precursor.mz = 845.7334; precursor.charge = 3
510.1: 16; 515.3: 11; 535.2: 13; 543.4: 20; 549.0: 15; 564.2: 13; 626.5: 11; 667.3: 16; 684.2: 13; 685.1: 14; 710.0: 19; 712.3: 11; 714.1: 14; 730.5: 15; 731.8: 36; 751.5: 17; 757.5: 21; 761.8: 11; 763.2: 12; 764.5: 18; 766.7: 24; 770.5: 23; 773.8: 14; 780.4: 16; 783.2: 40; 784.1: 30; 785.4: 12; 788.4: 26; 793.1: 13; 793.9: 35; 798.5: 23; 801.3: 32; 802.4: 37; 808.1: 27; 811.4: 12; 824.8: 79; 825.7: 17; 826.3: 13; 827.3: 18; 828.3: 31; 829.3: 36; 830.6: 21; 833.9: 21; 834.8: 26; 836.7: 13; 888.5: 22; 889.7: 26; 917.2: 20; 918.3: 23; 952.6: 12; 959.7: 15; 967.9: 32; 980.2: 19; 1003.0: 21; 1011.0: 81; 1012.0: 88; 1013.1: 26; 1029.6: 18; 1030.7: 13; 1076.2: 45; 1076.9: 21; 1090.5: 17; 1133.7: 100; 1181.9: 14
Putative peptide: none found
Observed mass: 2534.178 Da

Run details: The sample was obtained from Homo sapiens. Sample details: material: purified piggyBac transposase (excised gel band); extract: in-gel AspN digest. These spectra were measured on LTQ Orbitrap Velos. Fragment tolerance: 0.5 m/z.